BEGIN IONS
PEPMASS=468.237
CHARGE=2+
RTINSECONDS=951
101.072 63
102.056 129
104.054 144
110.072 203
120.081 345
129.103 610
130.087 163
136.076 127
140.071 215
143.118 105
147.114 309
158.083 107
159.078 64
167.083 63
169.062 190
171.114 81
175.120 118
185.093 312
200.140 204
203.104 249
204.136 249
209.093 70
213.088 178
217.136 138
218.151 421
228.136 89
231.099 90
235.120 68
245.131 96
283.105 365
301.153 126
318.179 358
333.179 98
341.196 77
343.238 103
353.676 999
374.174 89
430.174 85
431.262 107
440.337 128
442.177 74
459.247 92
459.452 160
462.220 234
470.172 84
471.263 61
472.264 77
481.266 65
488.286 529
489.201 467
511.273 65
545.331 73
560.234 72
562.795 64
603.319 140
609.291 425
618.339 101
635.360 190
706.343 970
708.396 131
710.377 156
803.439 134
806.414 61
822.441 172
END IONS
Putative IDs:
#1 EGNFGINGK	confident, 99%
PTMs: none | Molecular formula: C40H62N12O14 | Calculated mass: 934.4508 Da | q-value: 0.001 | From protein: Methyl-accepting chemotaxis protein (C3Y92_15745, A0A4P6HPI9) | Location: 301-309 | Precursor neutral mass: 934.459 Da | Order not shown by the fragments: G2-N3
Matched peaks: 102.056 (a1), 120.081 (imm. F), 129.103 (y1-H2O), 130.087 (y1-NH3), 147.114 (y1), 159.078 (a2), 169.062 (b2-H2O), 204.136 (y2), 283.105 (b3-H2O), 301.153 (y3-NH3), 318.179 (y3), 430.174 (b4-H2O), 431.262 (y4), 471.263 (y5-NH3), 488.286 (y5), 635.360 (y6), 806.414 (y8)
Likely co-fragmented peptide: ETPFEDAK/2 at m/z 468.72, with 218.151 (y2), 231.099 (b2), 333.179 (y3), 462.220 (y4), 609.291 (y5), 706.343 (y6)

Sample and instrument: Experimental condition: material: cells; genotype: wild type; treatment: electron donor: methanol; dose: 20 mM; medium: sulfate basal medium with cobalt and vitamin B12; time: mid-exponential phase. The protease here was trypsin. Spectra were acquired by HCD fragmentation; the instrument was Orbitrap Exploris 480.